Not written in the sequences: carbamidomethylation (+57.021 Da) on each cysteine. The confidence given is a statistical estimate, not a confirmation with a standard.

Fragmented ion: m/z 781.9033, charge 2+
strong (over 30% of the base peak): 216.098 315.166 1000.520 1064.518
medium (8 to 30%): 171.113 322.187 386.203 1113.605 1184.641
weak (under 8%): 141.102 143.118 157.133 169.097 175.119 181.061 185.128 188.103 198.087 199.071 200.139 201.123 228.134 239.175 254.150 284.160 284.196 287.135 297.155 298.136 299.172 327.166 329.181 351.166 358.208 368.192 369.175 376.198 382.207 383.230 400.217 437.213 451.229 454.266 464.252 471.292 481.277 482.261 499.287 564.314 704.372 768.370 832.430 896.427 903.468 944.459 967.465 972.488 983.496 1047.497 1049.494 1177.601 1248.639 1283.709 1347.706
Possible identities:
1. SQVALPAQGM(ox)IEFR [0.99]
Formula: C68H111N19O21S
Calculated monoisotopic mass: 1561.7923 Da
Precursor mass error: -0.1 ppm
Share of listed intensity explained: 89%
Order not fixed by the main ion series: S1-Q2, G9-M10
Annotated peaks: 175.119 is y1; 322.187 is y2; 451.229 is y3; 564.314 is y4; 768.370 is y6; 896.427 is y7; 967.465 is y8; 1064.518 is y9; 1177.601 is y10; 1248.639 is y11; 1347.706 is y12; 216.098 is b2; 315.166 is b3; 386.203 is b4; 499.287 is b5; 704.372 is y6-CH4SO; 832.430 is y7-CH4SO; 903.468 is y8-CH4SO; 1000.520 is y9-CH4SO; 1047.497 is y9-NH3; 1113.605 is y10-CH4SO; 1184.641 is y11-CH4SO; 1283.709 is y12-CH4SO; 198.087 is b2-H2O; 199.071 is b2-NH3; 297.155 is b3-H2O; 298.136 is b3-NH3; 368.192 is b4-H2O; 369.175 is b4-NH3; 481.277 is b5-H2O; 482.261 is b5-NH3; 188.103 is a2; 358.208 is a4; 471.292 is a5; 141.102 is internal PA-CO; 143.118 is internal VA-CO; 157.133 is internal AL-CO; 169.097 is internal PA; 171.113 is internal VA; 185.128 is internal AL; 200.139 is internal QV-CO; 228.134 is internal QV; 284.196 is internal VAL; 299.172 is internal QVA

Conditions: The study's record names Spodoptera frugiperda and Trichoplusia ni. Sample details: strain: Sf21; material: cells; extract: tryptic peptides, high pH reversed-phase prefractionated; method: MaxQuant Andromeda peak list, HCD FTMS. Digestion enzyme: trypsin. These are deconvoluted peaks, so an ion of higher charge, the precursor included, can appear at its 1+ m/z.